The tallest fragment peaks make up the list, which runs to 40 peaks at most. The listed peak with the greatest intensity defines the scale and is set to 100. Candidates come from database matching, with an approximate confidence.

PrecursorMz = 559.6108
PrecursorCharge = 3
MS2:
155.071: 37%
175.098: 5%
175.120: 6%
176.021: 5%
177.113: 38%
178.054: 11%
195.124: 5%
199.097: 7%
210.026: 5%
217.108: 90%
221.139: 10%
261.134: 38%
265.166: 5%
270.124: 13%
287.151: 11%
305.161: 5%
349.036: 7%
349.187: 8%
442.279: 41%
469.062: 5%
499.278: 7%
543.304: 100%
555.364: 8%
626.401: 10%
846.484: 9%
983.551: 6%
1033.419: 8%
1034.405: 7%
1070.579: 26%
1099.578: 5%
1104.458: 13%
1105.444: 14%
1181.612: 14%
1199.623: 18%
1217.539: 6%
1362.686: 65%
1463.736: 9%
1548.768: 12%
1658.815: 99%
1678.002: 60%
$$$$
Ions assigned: 175.120 = y1, 442.279 = y4, 555.364 = y5, 626.401 = y6, 983.551 = y8, 1070.579 = y9, 1199.623 = y10, 1362.686 = y11, 1548.768 = y12, 1181.612 = y10-H2O, 1033.419 = b7-H2O, 1034.405 = b7-NH3, 1104.458 = b8-H2O, 1105.444 = b8-NH3, 1217.539 = b9-H2O, 287.151 = a2
Possible identities: {"QWYESH[Carbamidomethyl]YALPLGR": 0.60}
Observed mass: 1675.811 Da

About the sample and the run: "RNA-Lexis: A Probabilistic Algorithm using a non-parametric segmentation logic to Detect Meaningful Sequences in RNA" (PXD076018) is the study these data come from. Sampled organism(s): Homo sapiens. The enzyme used for digestion was trypsin. Run on Orbitrap Exploris 480. Processing: isotope clusters collapsed and converted to charge 1; other peaks left as measured.